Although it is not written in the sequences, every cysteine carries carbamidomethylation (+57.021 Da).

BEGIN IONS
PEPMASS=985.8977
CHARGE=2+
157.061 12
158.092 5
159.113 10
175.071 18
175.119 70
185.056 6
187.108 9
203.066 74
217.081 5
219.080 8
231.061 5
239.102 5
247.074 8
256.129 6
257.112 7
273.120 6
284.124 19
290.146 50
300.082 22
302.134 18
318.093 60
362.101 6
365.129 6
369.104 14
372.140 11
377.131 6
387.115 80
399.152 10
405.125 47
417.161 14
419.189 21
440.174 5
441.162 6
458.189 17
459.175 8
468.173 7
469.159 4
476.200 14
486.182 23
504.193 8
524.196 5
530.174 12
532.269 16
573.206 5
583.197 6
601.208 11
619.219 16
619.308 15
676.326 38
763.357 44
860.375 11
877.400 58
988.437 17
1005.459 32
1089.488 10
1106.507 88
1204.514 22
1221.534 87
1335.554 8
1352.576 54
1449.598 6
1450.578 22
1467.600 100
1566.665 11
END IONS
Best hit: SDDSVDMDTQNSGSLEDR, very strong, 99%
Modified residues: none
Formula: C74H119N23O38S
Precursor error: +0.1 ppm
Explained intensity: 90%
Cleavages seen: 16 of 17
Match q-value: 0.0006
Labelled peaks:
175.119 → y1
290.146 → y2
419.189 → y3
532.269 → y4
619.308 → y5
676.326 → y6
763.357 → y7
877.400 → y8
1005.459 → y9
1106.507 → y10
1221.534 → y11
1352.576 → y12
1467.600 → y13
1566.665 → y14
203.066 → b2
318.093 → b3
405.125 → b4
504.193 → b5
619.219 → b6
158.092 → y1-NH3
273.120 → y2-NH3
860.375 → y8-NH3
988.437 → y9-NH3
1089.488 → y10-NH3
1204.514 → y11-NH3
1335.554 → y12-NH3
1449.598 → y13-H2O
1450.578 → y13-NH3
185.056 → b2-H2O
300.082 → b3-H2O
387.115 → b4-H2O
486.182 → b5-H2O
601.208 → b6-H2O
175.071 → a2
377.131 → a4
476.200 → a5
159.113 → int. SV-CO
187.108 → int. SV
217.081 → int. DT
219.080 → int. DM-CO
231.061 → int. DD
247.074 → int. DM
284.124 → int. DSV-H2O
302.134 → int. DSV
362.101 → int. DMD
417.161 → int. DDSV

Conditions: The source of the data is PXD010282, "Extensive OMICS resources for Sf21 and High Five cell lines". The study's record names Spodoptera frugiperda and Trichoplusia ni. Experimental condition: strain: Sf21; material: cells; extract: tryptic peptides, high pH reversed-phase prefractionated; method: MaxQuant Andromeda peak list, HCD FTMS. The digestion used trypsin. Note that fragments of known charge are reported as if singly charged.